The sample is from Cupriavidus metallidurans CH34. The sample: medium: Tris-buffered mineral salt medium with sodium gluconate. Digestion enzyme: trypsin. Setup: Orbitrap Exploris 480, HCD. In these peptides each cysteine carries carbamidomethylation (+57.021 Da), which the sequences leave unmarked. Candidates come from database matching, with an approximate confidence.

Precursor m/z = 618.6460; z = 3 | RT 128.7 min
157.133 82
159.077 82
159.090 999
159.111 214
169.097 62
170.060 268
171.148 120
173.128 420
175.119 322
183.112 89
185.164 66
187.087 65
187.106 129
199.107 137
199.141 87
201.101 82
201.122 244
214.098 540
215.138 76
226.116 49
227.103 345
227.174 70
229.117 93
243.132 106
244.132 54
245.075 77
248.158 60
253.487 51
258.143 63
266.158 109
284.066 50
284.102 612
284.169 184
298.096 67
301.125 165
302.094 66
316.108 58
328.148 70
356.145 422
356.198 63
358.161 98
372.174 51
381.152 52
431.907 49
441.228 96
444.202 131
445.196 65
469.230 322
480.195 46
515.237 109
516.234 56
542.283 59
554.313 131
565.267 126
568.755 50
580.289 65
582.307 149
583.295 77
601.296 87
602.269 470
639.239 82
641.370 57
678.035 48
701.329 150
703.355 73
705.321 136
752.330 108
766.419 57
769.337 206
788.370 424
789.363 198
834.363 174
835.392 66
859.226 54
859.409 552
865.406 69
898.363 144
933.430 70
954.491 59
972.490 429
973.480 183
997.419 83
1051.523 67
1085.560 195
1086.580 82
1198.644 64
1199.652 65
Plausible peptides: {"WNPEELLLASVSACHK": "99%"}
Modifications: only the fixed ones
Molecular formula: C82H128N22O25S
Precursor mass error: +1.1 ppm
Protein match: OsmC-like protein (Rmet_1958, Q1LLY9)
Residues: 57-72
Precursor neutral mass: 1852.916 Da
Order not fixed by the main ion series: W1-N2, P3-E5, H15-K16
Fragment ions: {"Imm-W": 159.090, "internal ASV": 258.143, "y2-H2O": 266.158, "b2-NH3": 284.102, "y2": 284.169, "b2": 301.125, "internal PEE": 356.145, "internal EEL": 372.174, "b3-NH3": 381.152, "y3": 444.202, "y4": 515.237, "internal PEELL": 582.307, "y5": 602.269, "b5-NH3": 639.239, "y6": 701.329, "b6-NH3": 752.330, "b6": 769.337, "y7": 788.370, "y8": 859.409, "b7-NH3": 865.406, "y9-H2O": 954.491, "y9": 972.490, "y10": 1085.560, "y11": 1198.644, "y11 isotope": 1199.652}